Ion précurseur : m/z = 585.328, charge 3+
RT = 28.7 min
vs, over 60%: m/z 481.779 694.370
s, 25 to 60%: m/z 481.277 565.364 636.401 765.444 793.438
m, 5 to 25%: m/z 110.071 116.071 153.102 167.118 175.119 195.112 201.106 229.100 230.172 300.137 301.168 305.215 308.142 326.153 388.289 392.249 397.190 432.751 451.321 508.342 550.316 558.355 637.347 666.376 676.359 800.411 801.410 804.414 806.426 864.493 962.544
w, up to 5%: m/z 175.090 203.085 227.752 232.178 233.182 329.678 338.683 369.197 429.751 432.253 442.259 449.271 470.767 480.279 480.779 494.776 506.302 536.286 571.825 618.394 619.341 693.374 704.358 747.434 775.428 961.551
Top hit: [TMTpro]-SGTSGVPPMAGGK[TMTpro]
Reliability: 99%
Modified residues: a TMTpro tag on the N-terminus and a TMTpro tag on K13
Calculated monoisotopic mass: 1752.9690 Da
Intensity explained: 69%
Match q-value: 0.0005
From protein: Kinesin-like protein KIFC1 (KIFC1, Q9BW19)
Location: 117-129
Protein's organism: Homo sapiens
Labelled peaks:
- b5, 694.370
- y7++, 481.277
- y4, 636.401
- b6, 793.438
- y3, 565.364
- a6, 765.444
- int. PM-CO, 201.106
- y6++, 432.751
- int. PM, 229.100
- y2, 508.342
- y6, 864.493
- b5-H2O, 676.359
- b4, 637.347
- int. PPMA, 397.190
- int. PPM, 326.153
- y1, 451.321
- whole tag, 305.215
- int. PMA, 300.137
- int. PP, 195.112
- a5, 666.376
- b1, 392.249
- b3, 550.316
- int. PP-CO, 167.118
- int. MA-CO, 175.090
- b2, 449.271
- int. MA, 203.085
- b4-H2O, 619.341
- y4-H2O, 618.394
- b6-H2O, 775.428
- y7, 961.551

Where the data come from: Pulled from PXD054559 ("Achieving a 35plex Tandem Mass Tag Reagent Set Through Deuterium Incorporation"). The biological source of the sample is Homo sapiens. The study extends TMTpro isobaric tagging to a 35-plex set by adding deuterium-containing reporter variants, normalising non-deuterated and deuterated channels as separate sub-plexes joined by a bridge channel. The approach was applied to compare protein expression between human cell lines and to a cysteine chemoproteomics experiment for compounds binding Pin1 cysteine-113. Proteolytic enzyme: trypsin. Method used for fragmentation: HCD.